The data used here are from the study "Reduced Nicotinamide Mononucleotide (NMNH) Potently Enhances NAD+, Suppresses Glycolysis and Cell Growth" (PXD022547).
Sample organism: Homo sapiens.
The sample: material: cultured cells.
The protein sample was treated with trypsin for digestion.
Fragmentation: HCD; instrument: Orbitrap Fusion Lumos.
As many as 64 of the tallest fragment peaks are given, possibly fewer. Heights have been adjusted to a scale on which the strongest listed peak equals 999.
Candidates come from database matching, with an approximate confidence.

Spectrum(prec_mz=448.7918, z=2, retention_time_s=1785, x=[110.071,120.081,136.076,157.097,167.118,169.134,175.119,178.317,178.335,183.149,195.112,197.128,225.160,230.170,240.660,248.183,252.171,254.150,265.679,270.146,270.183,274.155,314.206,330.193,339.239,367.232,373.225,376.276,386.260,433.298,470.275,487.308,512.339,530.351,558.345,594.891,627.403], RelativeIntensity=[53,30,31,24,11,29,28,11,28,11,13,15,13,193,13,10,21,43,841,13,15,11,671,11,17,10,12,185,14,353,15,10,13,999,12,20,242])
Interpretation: VGLPPGK[TMT6plex], probability 0.98
Modifications: a TMT 6/10/11-plex tag on K7; Theoretical neutral mass: 895.5694 Da; Error: -0.4 ppm; Share of listed intensity explained: 69%; Backbone bonds with an ion: 5 of 6; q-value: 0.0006; From protein: Nucleolar and coiled-body phosphoprotein 1 (NOLC1, Q14978); Position in protein: 112-118; Organism: Homo sapiens
Labelled peaks: 157.097 (b2); 167.118 (internal PP-CO); 195.112 (internal PP); 230.170 (intact tag); 252.171 (b3-H2O); 270.183 (b3); 314.206 (y4 2+); 339.239 (a4); 367.232 (b4); 376.276 (y1); 433.298 (y2); 512.339 (y3-H2O); 530.351 (y3); 627.403 (y4)